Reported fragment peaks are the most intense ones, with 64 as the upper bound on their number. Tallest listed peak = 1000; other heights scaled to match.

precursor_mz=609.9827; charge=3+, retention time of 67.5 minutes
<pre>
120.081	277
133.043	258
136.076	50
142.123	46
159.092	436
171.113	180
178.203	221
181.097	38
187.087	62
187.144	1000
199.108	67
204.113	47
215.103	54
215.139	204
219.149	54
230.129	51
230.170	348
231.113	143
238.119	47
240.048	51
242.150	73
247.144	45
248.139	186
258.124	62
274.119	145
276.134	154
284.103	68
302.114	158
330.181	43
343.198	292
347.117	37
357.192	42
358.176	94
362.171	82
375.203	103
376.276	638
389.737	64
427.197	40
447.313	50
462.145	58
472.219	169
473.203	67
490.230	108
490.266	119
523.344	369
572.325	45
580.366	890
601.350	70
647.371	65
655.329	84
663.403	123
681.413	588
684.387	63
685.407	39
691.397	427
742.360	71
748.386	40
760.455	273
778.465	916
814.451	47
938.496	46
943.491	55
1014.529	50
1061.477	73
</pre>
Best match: TIQFVDWC[Carbamidomethyl]PTGFK[TMT6plex] - 99%
Mods: carbamidomethylation on C8 and a TMT 6/10/11-plex tag on K13
Molecular formula: C83[13C]4H127N18[15N]O22S
Error: +1.9 ppm
Bond coverage: 9 of 12
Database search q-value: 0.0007
Peak identities:
187.14  a2
778.47  y5
580.37  y3
376.28  y1
681.41  y4
159.09  imm(W)
523.34  y2
230.17  tag ion
343.20  b3
120.08  imm(F)
760.46  y5-18
133.04  imm(C(cam))
215.14  b2
248.14  internal-QF-28
171.11  internal-PT-28
302.11  internal-DW
276.13  internal-QF
274.12  internal-DW-28
663.40  y4-18
490.27  b4
490.23  internal-QFVD
375.20  internal-QFV
362.17  internal-FVD
242.15  internal-IQ
199.11  internal-PT
389.74  y5^2
462.15  internal-DWC[Carbamidomethyl]
215.10  internal-VD
219.15  internal-FV-28
938.50  y6
247.14  internal-FV
181.10  internal-PT-18
347.12  internal-WC[Carbamidomethyl]

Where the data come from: The sample analysed here came from Mus musculus. Recorded for this sample: run type: fraction series; material: liver; genotype: Hlcs floxed; time: 24 h fasted; tmt mix: eGFP-injected control and iCre-injected Hlcs liver knockout; fraction: 7. Protease used: trypsin. MS/MS on Orbitrap Fusion Lumos, fragmentation by HCD.